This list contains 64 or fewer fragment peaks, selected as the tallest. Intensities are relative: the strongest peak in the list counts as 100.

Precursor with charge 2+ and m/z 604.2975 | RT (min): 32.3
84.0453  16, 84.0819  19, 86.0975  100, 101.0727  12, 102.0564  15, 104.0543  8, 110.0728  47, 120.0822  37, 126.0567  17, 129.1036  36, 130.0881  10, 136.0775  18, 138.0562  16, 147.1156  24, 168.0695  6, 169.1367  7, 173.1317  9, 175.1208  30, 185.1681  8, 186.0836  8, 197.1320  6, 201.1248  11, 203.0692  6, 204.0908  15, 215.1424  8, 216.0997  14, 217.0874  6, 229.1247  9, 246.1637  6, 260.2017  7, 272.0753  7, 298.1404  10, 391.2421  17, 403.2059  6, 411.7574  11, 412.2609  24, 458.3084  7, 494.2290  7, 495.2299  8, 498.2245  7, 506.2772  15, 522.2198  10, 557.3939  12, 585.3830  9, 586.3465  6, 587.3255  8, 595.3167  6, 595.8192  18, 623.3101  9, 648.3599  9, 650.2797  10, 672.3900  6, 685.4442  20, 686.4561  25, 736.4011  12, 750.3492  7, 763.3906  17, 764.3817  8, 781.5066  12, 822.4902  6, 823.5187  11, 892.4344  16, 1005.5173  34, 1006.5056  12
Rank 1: DSLEDLQMTR (probable, 90%)
Mods: none; Formula: C48H82N14O20S; Monoisotopic mass: 1206.5551 Da; Error: +21.0 ppm; Explained intensity: 29%; Bond coverage: 5 of 9
Labelled peaks:
* 86.0975 = imm. L/I
* 1005.5173 = y8
* 175.1208 = y1
* 763.3906 = y6
* 892.4344 = y7
* 84.0453 = imm. E-18
* 102.0564 = imm. E
* 101.0727 = imm. Q
* 298.1404 = b3-18
* 648.3599 = y5
* 104.0543 = imm. M
* 203.0692 = b2

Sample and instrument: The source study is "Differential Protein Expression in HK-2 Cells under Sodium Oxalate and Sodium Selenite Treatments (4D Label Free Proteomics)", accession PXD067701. Origin (species): Homo sapiens. The protease here was trypsin. The spectra come from Q Exactive, and fragmentation was by HCD.